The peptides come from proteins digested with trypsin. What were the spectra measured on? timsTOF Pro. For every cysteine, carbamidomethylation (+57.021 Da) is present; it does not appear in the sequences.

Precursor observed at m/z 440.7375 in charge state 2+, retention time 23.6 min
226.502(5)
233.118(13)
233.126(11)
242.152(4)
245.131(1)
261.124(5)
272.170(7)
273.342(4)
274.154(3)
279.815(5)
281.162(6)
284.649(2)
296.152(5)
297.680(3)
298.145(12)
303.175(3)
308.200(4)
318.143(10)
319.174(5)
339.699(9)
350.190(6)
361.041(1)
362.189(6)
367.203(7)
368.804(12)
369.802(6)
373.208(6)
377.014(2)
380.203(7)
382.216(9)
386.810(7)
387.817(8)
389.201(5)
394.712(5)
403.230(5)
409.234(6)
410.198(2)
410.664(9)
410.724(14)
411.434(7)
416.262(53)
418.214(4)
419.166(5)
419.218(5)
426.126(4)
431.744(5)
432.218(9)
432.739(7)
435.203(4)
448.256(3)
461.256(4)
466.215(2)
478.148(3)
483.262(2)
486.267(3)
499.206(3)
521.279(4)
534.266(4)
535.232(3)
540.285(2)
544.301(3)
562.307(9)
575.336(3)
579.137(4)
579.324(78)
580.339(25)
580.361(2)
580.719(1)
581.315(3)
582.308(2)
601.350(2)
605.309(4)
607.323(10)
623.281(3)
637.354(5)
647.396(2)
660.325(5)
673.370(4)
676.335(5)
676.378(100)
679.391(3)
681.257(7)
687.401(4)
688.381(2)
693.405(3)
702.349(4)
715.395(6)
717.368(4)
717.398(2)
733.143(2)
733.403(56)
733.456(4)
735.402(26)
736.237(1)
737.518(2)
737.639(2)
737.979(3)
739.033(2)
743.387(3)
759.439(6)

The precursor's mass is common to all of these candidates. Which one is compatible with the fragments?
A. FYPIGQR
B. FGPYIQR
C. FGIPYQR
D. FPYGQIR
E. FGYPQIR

B, sequence FGPYIQR. The counts of b and y ions that match are 4 for A, 6 for B, 4 for C, 4 for D and 4 for E.

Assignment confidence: very strong, 98%
Marked peaks:
m/z 676.378: y5
m/z 579.324: y4
m/z 733.403: y6
m/z 416.262: y3
m/z 233.126: internal PY-CO
m/z 318.143: internal GPY
m/z 367.203: y6²⁺
m/z 261.124: internal PY
m/z 242.152: internal IQ
m/z 274.154: a3
m/z 303.175: y2